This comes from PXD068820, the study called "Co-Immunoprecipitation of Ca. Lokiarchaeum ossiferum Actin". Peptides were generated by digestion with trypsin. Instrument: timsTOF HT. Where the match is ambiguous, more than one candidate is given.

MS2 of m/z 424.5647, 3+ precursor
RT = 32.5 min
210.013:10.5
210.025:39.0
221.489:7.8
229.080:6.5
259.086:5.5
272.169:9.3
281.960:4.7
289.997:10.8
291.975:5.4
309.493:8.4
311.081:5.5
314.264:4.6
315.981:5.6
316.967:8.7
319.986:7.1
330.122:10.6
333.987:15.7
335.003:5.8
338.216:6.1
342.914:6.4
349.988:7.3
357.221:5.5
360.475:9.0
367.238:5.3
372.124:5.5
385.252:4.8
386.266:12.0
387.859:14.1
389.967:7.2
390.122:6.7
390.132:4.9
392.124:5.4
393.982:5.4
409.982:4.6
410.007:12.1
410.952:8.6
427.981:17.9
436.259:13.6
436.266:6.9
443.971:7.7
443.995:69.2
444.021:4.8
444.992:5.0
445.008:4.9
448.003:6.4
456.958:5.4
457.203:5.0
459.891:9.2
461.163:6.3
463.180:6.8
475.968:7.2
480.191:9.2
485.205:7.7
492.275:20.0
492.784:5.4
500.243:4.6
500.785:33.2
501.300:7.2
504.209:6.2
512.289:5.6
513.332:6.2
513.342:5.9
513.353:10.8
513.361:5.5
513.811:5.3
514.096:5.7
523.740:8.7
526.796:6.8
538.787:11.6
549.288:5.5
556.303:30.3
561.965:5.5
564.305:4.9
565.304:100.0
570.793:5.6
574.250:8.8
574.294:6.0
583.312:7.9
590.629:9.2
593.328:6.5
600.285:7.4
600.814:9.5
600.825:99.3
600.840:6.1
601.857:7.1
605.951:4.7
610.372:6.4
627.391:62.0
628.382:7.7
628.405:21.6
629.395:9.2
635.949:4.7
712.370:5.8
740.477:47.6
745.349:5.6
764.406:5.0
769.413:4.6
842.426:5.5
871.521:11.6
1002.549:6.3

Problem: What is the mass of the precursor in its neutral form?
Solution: Result 1270.672 Da; calc: (m/z − 1.00728) × 3.

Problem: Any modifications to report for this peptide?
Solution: None to report.

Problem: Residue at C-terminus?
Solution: Arginine, written R.

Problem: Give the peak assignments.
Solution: y2 (272.169); internal EEM-H2O (372.124); y3 (385.252); internal EEM (390.132); y7^2+ (436.266); y8-NH3^2+ (492.275); y8^2+ (500.785); y4 (513.353); b10^2+ (549.288); y9-H2O^2+ (556.303); y9^2+ (565.304); y10^2+ (600.825); y5-NH3 (610.372); y5 (627.391); y6 (740.477); y7 (871.521)

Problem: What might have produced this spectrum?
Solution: AAEEMINKLPR - 99%